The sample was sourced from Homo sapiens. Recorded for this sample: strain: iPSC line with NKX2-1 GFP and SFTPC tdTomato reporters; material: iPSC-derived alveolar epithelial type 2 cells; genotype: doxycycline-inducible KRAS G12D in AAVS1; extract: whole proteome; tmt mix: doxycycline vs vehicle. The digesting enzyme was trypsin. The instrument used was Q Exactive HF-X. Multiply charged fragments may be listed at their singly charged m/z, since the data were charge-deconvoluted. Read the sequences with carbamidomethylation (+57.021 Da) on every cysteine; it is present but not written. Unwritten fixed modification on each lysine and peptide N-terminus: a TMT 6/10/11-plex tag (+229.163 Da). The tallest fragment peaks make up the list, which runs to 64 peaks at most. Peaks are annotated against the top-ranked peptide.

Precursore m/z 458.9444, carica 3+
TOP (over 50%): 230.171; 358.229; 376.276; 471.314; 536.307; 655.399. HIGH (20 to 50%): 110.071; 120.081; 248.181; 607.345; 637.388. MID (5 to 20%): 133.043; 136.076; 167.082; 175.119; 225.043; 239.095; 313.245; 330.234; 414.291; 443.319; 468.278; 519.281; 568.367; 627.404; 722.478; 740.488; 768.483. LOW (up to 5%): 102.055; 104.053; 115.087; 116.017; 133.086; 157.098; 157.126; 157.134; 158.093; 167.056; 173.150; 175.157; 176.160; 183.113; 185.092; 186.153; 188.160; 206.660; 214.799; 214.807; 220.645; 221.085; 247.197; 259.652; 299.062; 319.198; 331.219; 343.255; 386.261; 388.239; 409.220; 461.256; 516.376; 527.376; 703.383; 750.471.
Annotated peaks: {"y1 +K": 376.276, "y2 +C": 536.307, "y3 +A": 607.345, "b1 +Q": 358.229, "b2 +L": 471.314, "b3 +P": 568.367, "b4 +S": 655.399, "b5 +L": 768.483, "y2-NH3": 519.281, "b4-H2O": 637.388, "b5-H2O": 750.471, "a1": 330.234, "a2": 443.319, "a4": 627.404, "a5": 740.488, "PS-CO internal": 157.098, "PS-H2O internal": 167.082, "PS internal": 185.092, "immonium C(cam)": 133.043, "cleaved tag": 230.171}
Best hit: QLPSLACK
Certainty: 0.99
Precursor error: +0.5 ppm
Share of listed intensity explained: 72%
Bond coverage: 7 of 7
From protein: Lamina-associated polypeptide 2, isoform alpha (TMPO, P42166)
Protein positions: 512-519